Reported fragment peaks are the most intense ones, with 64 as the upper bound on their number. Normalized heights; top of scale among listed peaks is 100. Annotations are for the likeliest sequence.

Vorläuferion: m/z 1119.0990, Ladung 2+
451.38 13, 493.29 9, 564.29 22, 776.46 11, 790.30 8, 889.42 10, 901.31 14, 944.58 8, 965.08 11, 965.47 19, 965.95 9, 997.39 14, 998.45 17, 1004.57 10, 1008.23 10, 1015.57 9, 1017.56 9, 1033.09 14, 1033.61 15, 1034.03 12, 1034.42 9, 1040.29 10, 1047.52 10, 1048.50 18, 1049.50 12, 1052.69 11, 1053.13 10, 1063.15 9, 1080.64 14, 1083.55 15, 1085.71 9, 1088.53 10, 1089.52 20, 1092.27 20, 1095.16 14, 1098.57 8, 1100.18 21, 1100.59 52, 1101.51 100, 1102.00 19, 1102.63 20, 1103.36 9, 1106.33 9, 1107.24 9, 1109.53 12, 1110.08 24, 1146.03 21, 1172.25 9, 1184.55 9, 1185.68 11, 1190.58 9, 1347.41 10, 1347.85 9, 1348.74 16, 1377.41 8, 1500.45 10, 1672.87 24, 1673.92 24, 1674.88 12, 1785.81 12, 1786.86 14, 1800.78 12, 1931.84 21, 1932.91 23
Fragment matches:
1047.52: y8+
1184.55: y9+
1347.85: y10+
776.46: b5+
889.42: b6+
1052.69: b7+
1672.87: b12-H2O+
1109.53: parent-H2O++
Peptide: (itraq8)-EAEAAIYHLQLFEELR selected as M+1, weak
Neutral mass: 2236.183 Da (M+1 peak)

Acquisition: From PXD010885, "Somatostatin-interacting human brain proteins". Sample source (organism): Homo sapiens. Sample conditions: material: brain frontal lobe extract; clinical group: non-dementia postmortem; extract: streptavidin affinity capture eluate with biotinylated somatostatin peptide baits; mixed baits: SST28, SST14, SST14Δ7–10 control. Enzyme used for proteolysis: trypsin. Measured on Orbitrap Fusion ETD (CID). Fragment m/z values are accurate only to about 0.5.